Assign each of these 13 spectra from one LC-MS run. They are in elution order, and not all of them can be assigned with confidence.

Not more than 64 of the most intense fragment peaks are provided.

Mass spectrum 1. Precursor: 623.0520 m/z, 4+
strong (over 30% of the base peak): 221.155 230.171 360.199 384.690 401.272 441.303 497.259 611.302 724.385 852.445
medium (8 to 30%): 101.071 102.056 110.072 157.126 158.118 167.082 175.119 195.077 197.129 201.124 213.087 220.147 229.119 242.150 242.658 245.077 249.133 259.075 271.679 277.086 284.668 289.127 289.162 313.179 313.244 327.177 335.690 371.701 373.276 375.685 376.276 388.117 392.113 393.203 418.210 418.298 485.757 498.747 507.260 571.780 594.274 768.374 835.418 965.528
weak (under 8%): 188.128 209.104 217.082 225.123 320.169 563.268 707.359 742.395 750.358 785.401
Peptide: (tmt)-K(succ)M(ox)EGDLNEMEIQLNHANR isolated at M+2
Probability: 0.25
Competing matches: (tmt)-K(succ)MEGDLNEM(ox)EIQLNHANR isolated at M+2 0.15
Peak labels, assuming the first:
y1 +R: 175.12
y2 +N: 289.16
y3 +A: 360.20
y4 +H: 497.26
y4 2+: 249.13
y5 +N: 611.30
y6 +L: 724.39
y7 +Q: 852.45
y8 +I: 965.53
y5-NH3: 594.27
y6-NH3: 707.36
y7-NH3: 835.42
y7-NH3 2+: 418.21
Imm-Q: 101.07
Imm-E: 102.06
Imm-H: 110.07
whole tag: 230.17

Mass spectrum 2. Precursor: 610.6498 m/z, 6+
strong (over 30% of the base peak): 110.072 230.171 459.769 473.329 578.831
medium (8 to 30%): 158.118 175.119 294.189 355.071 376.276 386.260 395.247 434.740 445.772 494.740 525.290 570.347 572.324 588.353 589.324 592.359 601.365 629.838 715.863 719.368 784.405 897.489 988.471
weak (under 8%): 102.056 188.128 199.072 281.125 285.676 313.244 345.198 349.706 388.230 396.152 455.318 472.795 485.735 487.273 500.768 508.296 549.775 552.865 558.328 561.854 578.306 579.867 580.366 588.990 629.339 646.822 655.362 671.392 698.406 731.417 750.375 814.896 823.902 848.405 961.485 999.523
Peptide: (tmt)-DSK(tmt)EPQN(deam)GDSELPK(tmt)DQLTPGDGHHVNR
Probability: 0.98
Competing matches: -
Peak labels:
y1 +R: 175.12
y3 +VN: 388.23
y4 +H: 525.29
y6 +GH: 719.37
y9 +PGD: 988.47
y9 2+: 494.74
b1 +(tmt)-D: 345.20
b3 2+ +SK(tmt): 395.25
b4 2+ +E: 459.77
b5 2+ +P: 508.30
b6 2+ +Q: 572.32
b7 2+ +N(deam): 629.84
b9 2+ +GD: 715.86
b11 2+ +SE: 823.90
y9-H2O 2+: 485.74
b10-H2O 2+: 750.38
b11-H2O 2+: 814.90
internal PK(tmt)D: 570.35
internal SK(tmt)EP: 671.39
internal PK(tmt)DQ: 698.41
Imm-E: 102.06
Imm-H: 110.07
whole tag: 230.17

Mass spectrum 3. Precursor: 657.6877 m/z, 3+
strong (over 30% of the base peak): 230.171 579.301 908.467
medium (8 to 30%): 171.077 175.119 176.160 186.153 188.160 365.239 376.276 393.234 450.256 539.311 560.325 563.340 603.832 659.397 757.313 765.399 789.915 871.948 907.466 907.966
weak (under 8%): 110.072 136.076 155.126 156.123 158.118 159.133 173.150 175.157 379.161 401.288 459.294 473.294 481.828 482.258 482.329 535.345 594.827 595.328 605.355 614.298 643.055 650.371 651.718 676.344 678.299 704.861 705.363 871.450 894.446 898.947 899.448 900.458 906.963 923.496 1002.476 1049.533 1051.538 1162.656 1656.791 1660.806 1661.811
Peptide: (tmt)-YGISDEC(cam)K(tmt)SD(-h2o)K(tmt)
Probability: 0.85
Competing matches: -
Peak labels:
y1 +K(tmt): 376.28
y2 +D(-h2o): 473.29
y3 +S: 560.33
y4 2+ +K(tmt): 459.29
y5 2+ +C(cam): 539.31
y6 2+ +E: 603.83
y8 2+ +SD: 704.86
y10 2+ +GI: 789.92
b1 +(tmt)-Y: 393.23
b2 +G: 450.26
b3 +I: 563.34
b4 +S: 650.37
b5 +D: 765.40
b6 +E: 894.45
y6-H2O 2+: 594.83
a1: 365.24
a3: 535.35
Imm-Y: 136.08
whole tag: 230.17
y6-H2O 2+ isotope: 595.33
y8 2+ isotope: 705.36

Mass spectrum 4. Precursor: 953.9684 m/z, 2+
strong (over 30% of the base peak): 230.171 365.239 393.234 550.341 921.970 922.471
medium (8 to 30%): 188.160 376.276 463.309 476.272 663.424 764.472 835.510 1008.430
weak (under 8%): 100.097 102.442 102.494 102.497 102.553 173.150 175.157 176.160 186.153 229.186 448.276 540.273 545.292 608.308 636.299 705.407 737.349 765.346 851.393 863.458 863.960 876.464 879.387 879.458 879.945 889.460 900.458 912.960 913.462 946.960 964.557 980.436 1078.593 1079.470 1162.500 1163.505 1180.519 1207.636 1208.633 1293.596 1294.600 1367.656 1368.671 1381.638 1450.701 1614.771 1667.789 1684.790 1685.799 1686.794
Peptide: (tmt)-YM(ox)C(cam)ENQ(deam)ATISSK(tmt)
Probability: 0.90
Competing matches: (tmt)-YM(ox)C(cam)EN(deam)QATISSK(tmt) 0.05
Peak labels, assuming the first:
y1 +K(tmt): 376.28
y2 +S: 463.31
y3 +S: 550.34
y4 +I: 663.42
y5 +T: 764.47
y6 +A: 835.51
y7 +Q(deam): 964.56
y8 +N: 1078.59
y9 +E: 1207.64
b1 +(tmt)-Y: 393.23
b2 +M(ox): 540.27
y11-CH4SO: 1450.70
b2-CH4SO: 476.27
b3-CH4SO: 636.30
b4-CH4SO: 765.35
b5-CH4SO: 879.39
b6-CH4SO: 1008.43
b7-CH4SO: 1079.47
b8-CH4SO: 1180.52
b9-CH4SO: 1293.60
a1: 365.24
precursor-CH4SO 2+: 921.97
whole tag: 230.17
precursor-CH4SO 2+ isotope: 922.47
y9 isotope: 1208.63
b9-CH4SO isotope: 1294.60

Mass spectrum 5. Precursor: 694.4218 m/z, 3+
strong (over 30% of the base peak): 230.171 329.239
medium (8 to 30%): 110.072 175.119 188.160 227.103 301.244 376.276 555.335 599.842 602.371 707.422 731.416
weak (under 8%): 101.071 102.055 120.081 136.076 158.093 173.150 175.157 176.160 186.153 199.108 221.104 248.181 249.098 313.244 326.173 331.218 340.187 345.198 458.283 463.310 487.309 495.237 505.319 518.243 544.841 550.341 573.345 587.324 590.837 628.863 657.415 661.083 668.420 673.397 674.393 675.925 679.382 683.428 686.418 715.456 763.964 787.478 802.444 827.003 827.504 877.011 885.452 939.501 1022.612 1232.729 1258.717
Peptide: (tmt)-VPEIPK(succ)K(tmt)PEEK(tmt)
Probability: 0.85
Competing matches: -
Peak labels:
y1 +K(tmt): 376.28
y2 +E: 505.32
y4 +PE: 731.42
y5 2+ +K(tmt): 544.84
y7 2+ +PK(succ): 707.42
y8 2+ +I: 763.96
y10 2+ +PE: 877.01
b1 +(tmt)-V: 329.24
b3 +PE: 555.34
b4 +I: 668.42
b7 2+ +PK(succ)K(tmt): 675.93
y2-H2O: 487.31
a1: 301.24
internal PEI: 340.19
internal PK(succ)K(tmt): 683.43
internal PEIPK(succ)K(tmt): 1022.61
Imm-E: 102.06
whole tag: 230.17

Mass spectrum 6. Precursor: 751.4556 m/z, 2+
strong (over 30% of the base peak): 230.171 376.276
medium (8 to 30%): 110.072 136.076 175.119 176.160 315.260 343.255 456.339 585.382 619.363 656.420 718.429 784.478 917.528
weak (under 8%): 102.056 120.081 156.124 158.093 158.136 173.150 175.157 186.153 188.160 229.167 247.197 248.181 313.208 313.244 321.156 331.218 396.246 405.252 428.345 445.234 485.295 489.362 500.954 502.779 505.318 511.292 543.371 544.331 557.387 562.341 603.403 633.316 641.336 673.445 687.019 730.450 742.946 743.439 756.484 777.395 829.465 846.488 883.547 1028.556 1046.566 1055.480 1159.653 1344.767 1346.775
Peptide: (tmt)-LIEAQVGGEK(tmt)
Probability: 0.99
Competing matches: -
Peak labels:
y1 +K(tmt): 376.28
y2 +E: 505.32
y3 +G: 562.34
y4 +G: 619.36
y5 +V: 718.43
y6 +Q: 846.49
y7 +A: 917.53
y8 +E: 1046.57
y9 +I: 1159.65
b1 +(tmt)-L: 343.26
b2 +I: 456.34
b3 +E: 585.38
b4 +A: 656.42
b5 +Q: 784.48
b6 +V: 883.55
y3-H2O: 544.33
y6-NH3: 829.47
y8-H2O: 1028.56
a1: 315.26
a2: 428.35
a3: 557.39
a5: 756.48
precursor-NH3 2+: 742.95
Imm-E: 102.06
whole tag: 230.17

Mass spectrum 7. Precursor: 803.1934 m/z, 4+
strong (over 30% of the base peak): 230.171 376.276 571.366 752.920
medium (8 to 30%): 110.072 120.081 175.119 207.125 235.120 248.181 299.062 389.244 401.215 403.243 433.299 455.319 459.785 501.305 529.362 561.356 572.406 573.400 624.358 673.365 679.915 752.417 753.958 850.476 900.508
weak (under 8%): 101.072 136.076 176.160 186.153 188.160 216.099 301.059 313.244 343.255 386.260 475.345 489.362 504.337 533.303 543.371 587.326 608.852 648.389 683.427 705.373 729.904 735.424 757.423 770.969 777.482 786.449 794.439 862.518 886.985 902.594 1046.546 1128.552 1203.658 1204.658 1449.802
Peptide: (tmt)-IK(succ)PHLM(ox)SQEVPEDWDK(tmt)QPVK(tmt) isolated at M+2
Probability: 0.90
Competing matches: -
Peak labels:
y1 +K(tmt): 376.28
y2 +V: 475.35
y5 2+ +K(tmt)QP: 529.36
y7 2+ +WD: 679.92
y10 2+ +PED: 850.48
b1 +(tmt)-I: 343.26
b2 +K(succ): 571.37
b4 2+ +PH: 403.24
b5 2+ +L: 459.79
b6 2+ +M(ox): 533.30
b9 2+ +SQE: 705.37
y4-NH3: 683.43
a2: 543.37
Imm-Q: 101.07
Imm-H: 110.07
whole tag: 230.17

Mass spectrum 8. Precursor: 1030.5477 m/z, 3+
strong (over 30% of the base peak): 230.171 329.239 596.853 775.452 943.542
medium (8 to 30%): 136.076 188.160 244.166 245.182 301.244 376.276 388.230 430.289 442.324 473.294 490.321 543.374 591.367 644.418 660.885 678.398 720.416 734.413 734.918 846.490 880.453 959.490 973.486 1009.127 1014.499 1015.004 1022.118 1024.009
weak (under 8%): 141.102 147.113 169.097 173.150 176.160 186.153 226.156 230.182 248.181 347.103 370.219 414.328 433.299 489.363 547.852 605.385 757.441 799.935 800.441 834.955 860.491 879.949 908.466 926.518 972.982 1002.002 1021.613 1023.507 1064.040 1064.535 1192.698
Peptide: (tmt)-VIYDK(tmt)DQFMC(cam)GETVPAPSTNK(tmt) isolated at M+2
Probability: 0.99
Competing matches: -
Peak labels:
y1 +K(tmt): 376.28
y2 +N: 490.32
y3 +T: 591.37
y4 +S: 678.40
y5 +P: 775.45
y5 2+: 388.23
y6 +A: 846.49
y7 +P: 943.54
b1 +(tmt)-V: 329.24
b2 +I: 442.32
b3 +Y: 605.39
b4 +D: 720.42
b6 +K(tmt)D: 1192.70
b6 2+: 596.85
b7 2+ +Q: 660.89
b8 2+ +F: 734.41
b9 2+ +M: 799.94
b10 2+ +C(cam): 879.95
b11 2+ +G: 908.47
b12 2+ +E: 972.98
b13 2+ +T: 1023.51
y2-NH3: 473.29
y5-H2O: 757.44
y7-NH3: 926.52
b13-H2O 2+: 1014.50
b13-NH3 2+: 1015.00
b14-H2O 2+: 1064.04
b14-NH3 2+: 1064.54
a1: 301.24
a2: 414.33
internal PA-CO: 141.10
internal PA: 169.10
internal C(cam)GE: 347.10
Imm-Y: 136.08
whole tag: 230.17
b8 2+ isotope: 734.92
b9 2+ isotope: 800.44
b10 2+ isotope: 880.45
b12 2+ isotope: 973.49
b13 2+ isotope: 1024.01

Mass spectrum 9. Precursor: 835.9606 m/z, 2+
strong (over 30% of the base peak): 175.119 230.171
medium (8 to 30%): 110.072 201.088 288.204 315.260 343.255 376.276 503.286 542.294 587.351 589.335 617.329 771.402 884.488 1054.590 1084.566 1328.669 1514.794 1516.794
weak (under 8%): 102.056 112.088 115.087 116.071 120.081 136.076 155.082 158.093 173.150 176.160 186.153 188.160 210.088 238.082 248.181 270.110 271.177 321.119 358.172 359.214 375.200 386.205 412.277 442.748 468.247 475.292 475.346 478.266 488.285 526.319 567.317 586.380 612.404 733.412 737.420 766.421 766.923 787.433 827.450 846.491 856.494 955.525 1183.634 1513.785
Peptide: (tmt)-LC(cam)NPGLAEVIAER
Probability: 0.99
Competing matches: -
Peak labels:
y1 +R: 175.12
y3 +AE: 375.20
y4 +I: 488.29
y5 +V: 587.35
y7 +AE: 787.43
y10 +PGL: 1054.59
y12 +C(cam)N: 1328.67
b1 +(tmt)-L: 343.26
b2 +C(cam): 503.29
b3 +N: 617.33
b5 +PG: 771.40
b6 +L: 884.49
b7 +A: 955.53
b8 +E: 1084.57
b9 +V: 1183.63
y1-NH3: 158.09
y3-NH3: 358.17
a1: 315.26
a2: 475.29
a3: 589.34
a6: 856.49
precursor-NH3 2+: 827.45
internal PG: 155.08
internal AE: 201.09
internal PGLAE: 468.25
internal PGLAEV: 567.32
Imm-E: 102.06
Imm-R-NH3: 112.09
whole tag: 230.17

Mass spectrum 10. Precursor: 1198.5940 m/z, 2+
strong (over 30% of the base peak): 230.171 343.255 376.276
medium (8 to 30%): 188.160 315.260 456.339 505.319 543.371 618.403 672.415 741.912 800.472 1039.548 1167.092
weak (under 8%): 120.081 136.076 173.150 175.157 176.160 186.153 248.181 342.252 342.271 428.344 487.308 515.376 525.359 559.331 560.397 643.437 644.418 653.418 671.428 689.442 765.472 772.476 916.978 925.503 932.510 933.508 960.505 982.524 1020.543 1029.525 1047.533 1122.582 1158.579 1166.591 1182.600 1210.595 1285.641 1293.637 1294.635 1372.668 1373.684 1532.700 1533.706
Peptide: (tmt)-LLSQQ(deam)C(cam)SYM(ox)GGC(cam)FLEK(tmt)
Probability: 0.75
Competing matches: (tmt)-LLSQ(deam)QC(cam)SYM(ox)GGC(cam)FLEK(tmt) 0.20
Peak labels, assuming the first:
y1 +K(tmt): 376.28
y2 +E: 505.32
y3 +L: 618.40
y4 +F: 765.47
y5 +C(cam): 925.50
y6 +G: 982.52
y7 +G: 1039.55
b1 +(tmt)-L: 343.26
b2 +L: 456.34
b3 +S: 543.37
b4 +Q: 671.43
b5 +Q(deam): 800.47
b6 +C(cam): 960.51
b7 +S: 1047.53
b8 +Y: 1210.60
y2-H2O: 487.31
y8-CH4SO: 1122.58
y9-CH4SO: 1285.64
y11-CH4SO: 1532.70
b3-H2O: 525.36
b4-H2O: 653.42
b7-H2O: 1029.53
b9-CH4SO: 1293.64
a1: 315.26
a2: 428.34
a3: 515.38
a4: 643.44
a5: 772.48
a6: 932.51
a8: 1182.60
precursor-CH4SO 2+: 1166.59
Imm-F: 120.08
Imm-Y: 136.08
whole tag: 230.17
a6 isotope: 933.51
precursor-CH4SO 2+ isotope: 1167.09
b9-CH4SO isotope: 1294.64

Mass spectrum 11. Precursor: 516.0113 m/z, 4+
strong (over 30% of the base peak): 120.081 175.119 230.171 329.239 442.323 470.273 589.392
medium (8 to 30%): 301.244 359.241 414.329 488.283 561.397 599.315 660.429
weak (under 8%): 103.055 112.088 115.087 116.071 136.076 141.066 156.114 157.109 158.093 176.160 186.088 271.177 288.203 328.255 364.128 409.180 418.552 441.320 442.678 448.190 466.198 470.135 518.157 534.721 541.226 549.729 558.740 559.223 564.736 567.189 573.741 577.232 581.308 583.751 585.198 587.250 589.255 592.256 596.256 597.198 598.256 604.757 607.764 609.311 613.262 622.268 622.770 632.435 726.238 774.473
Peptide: (tmt)-VLFANPPSSTYEEALR + a calcium ion in place of two protons (+37.947 Da) (site open)
Probability: 0.90
Competing matches: -
Peak labels:
y1 +R: 175.12
y2 +L: 288.20
y3 +A: 359.24
y4 +E: 488.28
b1 +(tmt)-V: 329.24
b2 +L: 442.32
b3 +F: 589.39
b4 +A: 660.43
b5 +N: 774.47
y1-H2O: 157.11
y1-NH3: 158.09
y2-NH3: 271.18
y4-H2O: 470.27
a1: 301.24
a2: 414.33
a3: 561.40
a4: 632.44
internal AN: 186.09
Imm-R-NH3: 112.09
Imm-F: 120.08
Imm-Y: 136.08
whole tag: 230.17

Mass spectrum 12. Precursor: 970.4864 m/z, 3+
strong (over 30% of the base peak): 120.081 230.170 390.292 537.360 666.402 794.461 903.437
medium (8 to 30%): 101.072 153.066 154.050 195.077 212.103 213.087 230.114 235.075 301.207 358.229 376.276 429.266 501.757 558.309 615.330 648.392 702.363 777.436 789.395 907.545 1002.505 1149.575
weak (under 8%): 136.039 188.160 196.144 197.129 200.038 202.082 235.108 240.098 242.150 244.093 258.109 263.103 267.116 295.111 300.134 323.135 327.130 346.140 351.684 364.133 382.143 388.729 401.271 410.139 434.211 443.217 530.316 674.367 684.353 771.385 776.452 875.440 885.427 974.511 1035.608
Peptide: no peptide assigned

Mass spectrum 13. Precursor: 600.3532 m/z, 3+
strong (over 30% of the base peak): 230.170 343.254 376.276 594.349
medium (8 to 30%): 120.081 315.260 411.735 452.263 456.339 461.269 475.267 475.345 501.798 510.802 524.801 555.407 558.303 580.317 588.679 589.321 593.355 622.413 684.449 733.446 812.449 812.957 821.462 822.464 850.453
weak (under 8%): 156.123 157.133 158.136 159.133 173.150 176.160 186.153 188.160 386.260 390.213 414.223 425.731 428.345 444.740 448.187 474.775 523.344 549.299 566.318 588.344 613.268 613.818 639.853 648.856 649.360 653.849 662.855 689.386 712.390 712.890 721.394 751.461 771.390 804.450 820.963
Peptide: (tmt)-LIVEGAVVEFVK(tmt) and a calcium ion in place of two protons (+37.947 Da), position not fixed by the fragments
Probability: 0.90
Competing matches: -
Peak labels:
y1 +K(tmt): 376.28
y2 +V: 475.35
y3 +F: 622.41
y5 2+ +VE(ca): 444.74
y8 2+ +GAV: 558.30
b1 +(tmt)-L: 343.25
b2 +I: 456.34
b3 +V: 555.41
b4 +E: 684.45
y4-H2O: 771.39
y8-H2O 2+: 549.30
y9-H2O 2+: 613.82
a1: 315.26
a2: 428.35
precursor-H2O 3+: 594.35
Imm-F: 120.08
whole tag: 230.17

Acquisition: Organism of origin: Mus musculus. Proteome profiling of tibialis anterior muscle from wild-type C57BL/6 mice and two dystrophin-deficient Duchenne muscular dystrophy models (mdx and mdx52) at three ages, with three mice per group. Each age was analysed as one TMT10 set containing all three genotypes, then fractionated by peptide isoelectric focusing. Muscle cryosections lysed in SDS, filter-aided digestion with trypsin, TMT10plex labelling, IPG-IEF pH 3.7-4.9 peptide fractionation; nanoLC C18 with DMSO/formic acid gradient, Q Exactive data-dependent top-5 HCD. Sample details: strain: C57BL/6 background; material: tibialis anterior muscle; health: mixed: healthy and Duchenne muscular dystrophy models; time: 16 weeks of age; multiplexed genotypes: wild type, mdx, mdx52 (3 mice each); fraction: IEF fraction 54. Cleavage enzyme: trypsin. Note that the data were acquired on Q Exactive with HCD fragmentation.